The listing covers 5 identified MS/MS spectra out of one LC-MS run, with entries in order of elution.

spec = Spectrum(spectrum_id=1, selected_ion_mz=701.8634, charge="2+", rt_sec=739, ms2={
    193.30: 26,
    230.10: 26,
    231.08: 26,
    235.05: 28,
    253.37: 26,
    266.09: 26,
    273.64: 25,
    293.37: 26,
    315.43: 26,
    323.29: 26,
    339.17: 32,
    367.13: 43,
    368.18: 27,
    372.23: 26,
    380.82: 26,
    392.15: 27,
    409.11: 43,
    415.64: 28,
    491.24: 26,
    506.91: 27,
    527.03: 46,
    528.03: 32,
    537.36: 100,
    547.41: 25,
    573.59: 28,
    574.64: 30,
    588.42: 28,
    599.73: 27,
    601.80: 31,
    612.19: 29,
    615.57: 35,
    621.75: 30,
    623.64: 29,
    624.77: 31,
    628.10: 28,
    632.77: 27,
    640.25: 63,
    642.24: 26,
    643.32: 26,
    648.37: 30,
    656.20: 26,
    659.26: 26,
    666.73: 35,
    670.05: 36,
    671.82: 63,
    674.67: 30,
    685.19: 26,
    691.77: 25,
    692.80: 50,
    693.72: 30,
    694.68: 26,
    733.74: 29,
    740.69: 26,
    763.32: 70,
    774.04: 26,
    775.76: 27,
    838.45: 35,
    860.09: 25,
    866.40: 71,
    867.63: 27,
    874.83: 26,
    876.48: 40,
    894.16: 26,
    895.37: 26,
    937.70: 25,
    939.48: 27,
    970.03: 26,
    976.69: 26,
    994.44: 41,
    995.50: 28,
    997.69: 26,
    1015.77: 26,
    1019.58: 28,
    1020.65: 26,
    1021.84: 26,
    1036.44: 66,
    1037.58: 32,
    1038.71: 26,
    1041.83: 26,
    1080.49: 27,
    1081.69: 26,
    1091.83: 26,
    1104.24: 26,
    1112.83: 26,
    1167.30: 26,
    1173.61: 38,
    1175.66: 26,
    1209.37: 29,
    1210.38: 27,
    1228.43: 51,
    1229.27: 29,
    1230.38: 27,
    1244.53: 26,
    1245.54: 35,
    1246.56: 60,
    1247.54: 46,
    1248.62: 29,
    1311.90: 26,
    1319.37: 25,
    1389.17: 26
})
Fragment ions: 409.11: y_3 +PHR; 537.36: y_5 +GA; 763.32: y_7 +PE; 876.48: y_8 +L; 1036.44: y_9 +C(cam); 367.13: b_1 +(tmt)-H; 527.03: b_2 +C(cam); 640.25: b_3 +L; 866.40: b_5 +PE; 994.44: b_7 +GA; 1228.43: b_9 +PH; 392.15: y_3-17; 339.17: a_1; 612.19: a_3; 692.80: precursor-18^2; 995.50: b_7 13C; 1037.58: y_9 13C; 1229.27: b_9 13C
Candidate: (tmt)-HC(cam)LPEGAPHR
Match confidence: confident
Error: -1.1 ppm | Backbone bonds with an ion: 6 of 9 | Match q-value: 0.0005 | Protein match: Nidogen-2 (NID2, Q14112) | Residues the ladder does not order: P4-E5, G6-A7, P8-H9

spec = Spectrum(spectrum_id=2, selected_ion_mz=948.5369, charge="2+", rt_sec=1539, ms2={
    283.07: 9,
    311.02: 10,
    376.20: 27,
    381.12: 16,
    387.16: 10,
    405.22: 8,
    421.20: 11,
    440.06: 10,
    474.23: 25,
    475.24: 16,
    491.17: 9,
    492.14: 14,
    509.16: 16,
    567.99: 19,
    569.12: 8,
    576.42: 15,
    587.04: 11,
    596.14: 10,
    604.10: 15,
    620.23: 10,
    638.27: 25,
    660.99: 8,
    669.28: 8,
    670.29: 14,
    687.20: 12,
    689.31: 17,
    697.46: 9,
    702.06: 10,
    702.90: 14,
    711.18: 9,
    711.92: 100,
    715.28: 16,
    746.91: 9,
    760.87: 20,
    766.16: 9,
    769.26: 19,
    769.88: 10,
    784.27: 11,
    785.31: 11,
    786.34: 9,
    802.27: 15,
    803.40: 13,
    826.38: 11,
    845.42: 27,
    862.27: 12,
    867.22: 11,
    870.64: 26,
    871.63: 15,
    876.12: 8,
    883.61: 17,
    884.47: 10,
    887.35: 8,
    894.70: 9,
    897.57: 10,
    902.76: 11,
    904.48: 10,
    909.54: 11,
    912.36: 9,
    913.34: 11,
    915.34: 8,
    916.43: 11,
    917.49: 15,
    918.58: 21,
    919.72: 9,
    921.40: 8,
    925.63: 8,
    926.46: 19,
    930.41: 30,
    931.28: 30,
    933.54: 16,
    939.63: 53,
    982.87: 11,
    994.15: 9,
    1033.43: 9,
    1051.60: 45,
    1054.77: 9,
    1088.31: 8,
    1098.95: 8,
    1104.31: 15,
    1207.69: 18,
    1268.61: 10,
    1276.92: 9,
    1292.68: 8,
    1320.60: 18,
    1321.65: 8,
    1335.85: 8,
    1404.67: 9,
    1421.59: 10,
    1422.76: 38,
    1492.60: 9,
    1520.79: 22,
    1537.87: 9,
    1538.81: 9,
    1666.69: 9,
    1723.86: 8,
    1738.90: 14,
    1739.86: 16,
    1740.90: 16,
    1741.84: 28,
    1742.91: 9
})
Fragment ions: 376.20: y_1 +K(tmt); 576.42: y_3 +TV; 826.38: y_5 +HL; 897.57: y_6 +A; 1051.60: y_8 +PG; 1207.69: y_9 +R; 1335.85: y_10 +Q; 1422.76: y_11 +S; 711.92: y_11^2; 1537.87: y_12 +D; 474.23: b_2 +(tmt)-ED; 689.31: b_4 +SQ; 845.42: b_5 +R; 1320.60: b_10; 1421.59: b_11 +T; 1520.79: b_12 +V; 405.22: y_5-17^2; 1404.67: b_11-17; 1292.68: a_10; 939.63: precursor-18^2; 1321.65: b_10 13C; 1538.81: y_12 13C
Candidate: (tmt)-EDSQRPGAHLTVK(tmt)
Match confidence: confident
Error: -2.0 ppm | Backbone bonds with an ion: 10 of 12 | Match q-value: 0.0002 | Residues the ladder does not order: P6-G7, H9-L10

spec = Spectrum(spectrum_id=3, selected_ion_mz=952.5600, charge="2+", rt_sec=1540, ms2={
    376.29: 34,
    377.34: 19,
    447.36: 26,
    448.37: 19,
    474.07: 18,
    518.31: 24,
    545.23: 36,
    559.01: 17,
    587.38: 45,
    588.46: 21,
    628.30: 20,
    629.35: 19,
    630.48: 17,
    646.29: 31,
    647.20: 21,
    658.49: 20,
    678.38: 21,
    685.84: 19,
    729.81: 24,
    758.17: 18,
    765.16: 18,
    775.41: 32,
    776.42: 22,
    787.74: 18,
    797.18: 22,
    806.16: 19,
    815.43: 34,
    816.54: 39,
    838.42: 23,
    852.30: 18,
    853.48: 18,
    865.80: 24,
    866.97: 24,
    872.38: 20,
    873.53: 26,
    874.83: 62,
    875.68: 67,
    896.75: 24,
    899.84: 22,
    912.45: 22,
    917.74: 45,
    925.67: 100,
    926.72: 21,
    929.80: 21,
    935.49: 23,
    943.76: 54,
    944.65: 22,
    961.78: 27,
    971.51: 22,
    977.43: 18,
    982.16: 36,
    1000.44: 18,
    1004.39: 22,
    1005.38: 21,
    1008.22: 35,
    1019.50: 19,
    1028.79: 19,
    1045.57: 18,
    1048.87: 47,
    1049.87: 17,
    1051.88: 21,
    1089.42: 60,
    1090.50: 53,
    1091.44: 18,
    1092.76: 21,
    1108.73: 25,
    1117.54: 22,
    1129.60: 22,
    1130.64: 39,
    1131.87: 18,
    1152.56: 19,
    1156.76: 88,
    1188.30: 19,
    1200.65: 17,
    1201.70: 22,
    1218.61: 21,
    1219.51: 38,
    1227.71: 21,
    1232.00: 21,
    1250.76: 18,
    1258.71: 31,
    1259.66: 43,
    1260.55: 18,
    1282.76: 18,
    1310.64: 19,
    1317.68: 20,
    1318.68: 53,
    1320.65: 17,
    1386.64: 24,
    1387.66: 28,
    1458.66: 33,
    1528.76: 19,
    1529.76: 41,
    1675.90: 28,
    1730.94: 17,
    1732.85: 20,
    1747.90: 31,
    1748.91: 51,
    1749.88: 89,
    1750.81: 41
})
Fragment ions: 376.29: y_1 +K(tmt); 447.36: y_2 +A; 518.31: y_3 +A; 646.29: y_4 +Q; 775.41: y_5 +E; 1089.42: y_9; 545.23: y_9^2; 1218.61: y_10 +E; 1317.68: y_11 +V; 587.38: b_1 +(tmt)-K(tmt); 815.43: b_3 +VE; 872.38: b_4 +G; 1000.44: b_6 +AG; 1129.60: b_7 +E; 1258.71: b_8 +E; 1386.64: b_9 +Q; 1528.76: b_11 +AA; 628.30: y_4-18; 925.67: b_5-18; 658.49: a_2; 943.76: precursor-18^2; 588.46: b_1 13C; 926.72: b_5-18 13C
Candidate: (tmt)-K(tmt)VEGAGEEQAAK(tmt)
Match confidence: confident
Error: +3.7 ppm | Backbone bonds with an ion: 10 of 11 | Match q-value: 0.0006 | Protein match: Neurofilament light polypeptide (NEFL, P07196) | Residues the ladder does not order: A5-G6

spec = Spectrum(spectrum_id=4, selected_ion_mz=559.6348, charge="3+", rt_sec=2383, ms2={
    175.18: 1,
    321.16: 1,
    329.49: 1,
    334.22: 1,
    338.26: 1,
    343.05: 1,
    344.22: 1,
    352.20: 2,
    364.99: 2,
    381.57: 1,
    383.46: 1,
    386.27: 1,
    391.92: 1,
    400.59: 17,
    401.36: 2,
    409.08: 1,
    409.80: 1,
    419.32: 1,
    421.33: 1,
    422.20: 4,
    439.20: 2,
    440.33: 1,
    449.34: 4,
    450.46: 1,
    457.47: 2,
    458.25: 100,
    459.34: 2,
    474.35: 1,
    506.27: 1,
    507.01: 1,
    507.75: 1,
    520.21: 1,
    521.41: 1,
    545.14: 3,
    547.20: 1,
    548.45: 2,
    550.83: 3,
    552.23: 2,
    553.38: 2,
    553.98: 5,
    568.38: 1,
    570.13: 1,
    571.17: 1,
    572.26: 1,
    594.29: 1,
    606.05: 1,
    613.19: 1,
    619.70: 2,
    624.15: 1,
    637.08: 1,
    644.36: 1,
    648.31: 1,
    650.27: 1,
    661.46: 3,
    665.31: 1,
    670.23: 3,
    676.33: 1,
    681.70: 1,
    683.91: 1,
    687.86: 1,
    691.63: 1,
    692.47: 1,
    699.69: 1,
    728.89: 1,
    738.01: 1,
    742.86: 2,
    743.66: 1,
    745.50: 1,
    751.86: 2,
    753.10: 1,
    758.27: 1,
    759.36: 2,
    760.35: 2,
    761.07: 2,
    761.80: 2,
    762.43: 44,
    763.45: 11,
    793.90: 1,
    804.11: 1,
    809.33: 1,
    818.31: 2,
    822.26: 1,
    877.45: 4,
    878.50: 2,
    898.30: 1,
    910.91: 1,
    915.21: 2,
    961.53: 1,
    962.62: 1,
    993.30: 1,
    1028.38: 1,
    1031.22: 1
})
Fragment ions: 552.23: y_4; 762.43: y_6 +PL; 877.45: y_7 +D; 400.59: b_5^2; 458.25: b_6^2 +D; 670.23: b_10^2; 422.20: y_3-17; 449.34: b_6-18^2; 661.46: b_10-18^2; 763.45: y_6 13C; 878.50: y_7 13C
Candidate: (tmt)-RQNGDDPLLTYR
Match confidence: confident
Error: -1.1 ppm | Backbone bonds with an ion: 4 of 11 | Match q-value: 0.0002 | Protein match: Prelamin-A/C (LMNA, P02545) | Residues the ladder does not order: R1-D5, P7-L8, L9-T10, Y11-R12

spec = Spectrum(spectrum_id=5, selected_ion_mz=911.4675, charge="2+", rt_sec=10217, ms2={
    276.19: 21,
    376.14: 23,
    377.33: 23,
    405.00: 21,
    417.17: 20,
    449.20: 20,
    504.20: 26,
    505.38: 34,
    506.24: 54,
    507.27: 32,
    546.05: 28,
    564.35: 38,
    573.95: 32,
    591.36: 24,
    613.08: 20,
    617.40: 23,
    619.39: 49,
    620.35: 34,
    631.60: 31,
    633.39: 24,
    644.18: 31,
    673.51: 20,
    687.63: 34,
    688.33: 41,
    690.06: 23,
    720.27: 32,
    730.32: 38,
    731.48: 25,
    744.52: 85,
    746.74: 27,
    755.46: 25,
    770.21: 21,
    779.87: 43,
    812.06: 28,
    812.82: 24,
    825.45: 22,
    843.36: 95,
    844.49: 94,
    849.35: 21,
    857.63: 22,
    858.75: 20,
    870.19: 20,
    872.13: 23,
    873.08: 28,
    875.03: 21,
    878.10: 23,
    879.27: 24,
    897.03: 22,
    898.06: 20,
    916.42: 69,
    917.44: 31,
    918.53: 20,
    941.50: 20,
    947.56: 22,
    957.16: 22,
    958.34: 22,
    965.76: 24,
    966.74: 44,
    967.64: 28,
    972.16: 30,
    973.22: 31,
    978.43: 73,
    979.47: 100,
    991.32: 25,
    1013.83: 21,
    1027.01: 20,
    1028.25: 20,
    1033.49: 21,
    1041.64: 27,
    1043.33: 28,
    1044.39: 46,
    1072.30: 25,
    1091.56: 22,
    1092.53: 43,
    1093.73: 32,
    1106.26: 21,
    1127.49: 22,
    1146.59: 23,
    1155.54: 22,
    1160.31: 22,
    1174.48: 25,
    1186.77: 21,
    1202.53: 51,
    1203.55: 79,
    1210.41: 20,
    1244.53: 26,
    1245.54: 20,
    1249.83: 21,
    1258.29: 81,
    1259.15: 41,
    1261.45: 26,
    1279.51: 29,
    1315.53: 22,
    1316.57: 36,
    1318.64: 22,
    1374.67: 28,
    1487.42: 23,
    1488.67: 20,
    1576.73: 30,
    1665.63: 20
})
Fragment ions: 504.20: y_4; 633.39: y_5 +E; 730.32: y_6 +P; 843.36: y_7 +I; 1202.53: y_10 +PFD; 1315.53: y_11 +L; 377.33: b_1 +(tmt)-F; 506.24: b_2 +E; 619.39: b_3 +L; 978.43: b_6 +PFD; 1091.56: b_7 +I; 591.36: a_3
Candidate: (tmt)-FELPFDIPEEEAR via the M+1 peak
Match confidence: probable
Backbone bonds with an ion: 7 of 12 | Residues the ladder does not order: P4-D6, E10-R13

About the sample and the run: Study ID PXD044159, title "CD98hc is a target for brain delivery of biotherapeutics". The sample was sourced from Homo sapiens. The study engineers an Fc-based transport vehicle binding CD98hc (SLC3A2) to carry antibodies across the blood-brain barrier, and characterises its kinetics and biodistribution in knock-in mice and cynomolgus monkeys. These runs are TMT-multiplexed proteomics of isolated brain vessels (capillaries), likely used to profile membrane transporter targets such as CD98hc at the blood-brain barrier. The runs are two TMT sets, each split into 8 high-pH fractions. The protease here was trypsin. Tandem mass spectra were obtained on Orbitrap Fusion by means of CID fragmentation. The fragment scans are low resolution (about ±0.5 m/z).